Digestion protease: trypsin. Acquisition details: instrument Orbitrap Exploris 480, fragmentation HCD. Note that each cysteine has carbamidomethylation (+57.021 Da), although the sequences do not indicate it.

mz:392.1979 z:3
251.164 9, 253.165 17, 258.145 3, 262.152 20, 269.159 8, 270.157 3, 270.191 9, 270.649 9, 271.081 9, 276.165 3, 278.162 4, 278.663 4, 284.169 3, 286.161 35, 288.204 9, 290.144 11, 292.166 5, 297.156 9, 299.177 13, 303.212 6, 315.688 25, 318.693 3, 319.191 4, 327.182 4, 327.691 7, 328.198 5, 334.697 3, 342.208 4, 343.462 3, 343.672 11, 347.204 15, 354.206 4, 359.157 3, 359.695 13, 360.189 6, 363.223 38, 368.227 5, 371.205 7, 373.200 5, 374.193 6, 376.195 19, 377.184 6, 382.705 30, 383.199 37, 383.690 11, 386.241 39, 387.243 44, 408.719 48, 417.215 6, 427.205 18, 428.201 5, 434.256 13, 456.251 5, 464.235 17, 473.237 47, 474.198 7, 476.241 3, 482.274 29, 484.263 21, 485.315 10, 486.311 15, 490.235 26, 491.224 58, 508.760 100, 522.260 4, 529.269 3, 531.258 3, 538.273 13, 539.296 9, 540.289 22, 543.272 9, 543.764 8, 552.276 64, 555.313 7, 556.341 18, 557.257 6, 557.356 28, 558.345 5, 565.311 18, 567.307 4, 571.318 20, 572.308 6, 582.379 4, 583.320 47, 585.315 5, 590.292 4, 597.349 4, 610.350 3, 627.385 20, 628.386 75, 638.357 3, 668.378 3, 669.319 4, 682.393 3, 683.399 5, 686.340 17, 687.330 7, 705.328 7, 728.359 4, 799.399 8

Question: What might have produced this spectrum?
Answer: ASAEADELRGR
Confidence in the match: 0.99

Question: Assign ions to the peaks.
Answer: 251.164 = y4^2, 315.688 = y5^2, 359.157 = b4, 373.200 = y6^2, 408.719 = y7^2, 464.235 = y8-H2O^2, 473.237 = y8^2, 508.760 = y9^2, 543.272 = y10-H2O^2, 543.764 = y10-NH3^2, 552.276 = y10^2, 799.399 = y7-NH3
Probable co-eluting peptide: LRPDTVNNSR/3 at m/z 391.21, with 262.152 = y2, 270.191 = b2, 376.195 = y3, 482.274 = b4, 490.235 = y4, 583.320 = b5, 682.393 = b6